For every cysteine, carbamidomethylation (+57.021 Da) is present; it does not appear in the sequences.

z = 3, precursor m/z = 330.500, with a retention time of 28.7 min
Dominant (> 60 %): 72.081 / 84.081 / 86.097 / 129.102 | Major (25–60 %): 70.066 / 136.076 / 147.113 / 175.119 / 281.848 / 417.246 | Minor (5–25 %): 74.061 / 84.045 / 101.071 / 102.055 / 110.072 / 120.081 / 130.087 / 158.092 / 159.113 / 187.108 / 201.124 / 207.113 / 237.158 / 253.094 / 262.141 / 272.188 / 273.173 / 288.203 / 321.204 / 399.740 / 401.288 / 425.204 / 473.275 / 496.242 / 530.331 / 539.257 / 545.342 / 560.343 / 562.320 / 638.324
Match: VDHVSNYR [probable, 90%]
Modifications: none
Bonds covered: 3 of 7
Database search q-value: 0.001
Measured neutral mass: 988.478 Da
Stretches of unproven order: V1-H3, S5-Y7
Assignments: 72.081 -> imm V; 110.072 -> imm H; 136.076 -> imm Y; 158.092 -> y1-NH3; 175.119 -> y1; 187.108 -> a2; 539.257 -> y4; 638.324 -> y5

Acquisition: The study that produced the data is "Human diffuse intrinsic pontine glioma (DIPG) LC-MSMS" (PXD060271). The sample was taken from Homo sapiens. Proteins were cut into peptides with trypsin. The measurements used Q Exactive HF as the mass spectrometer and HCD for fragmentation.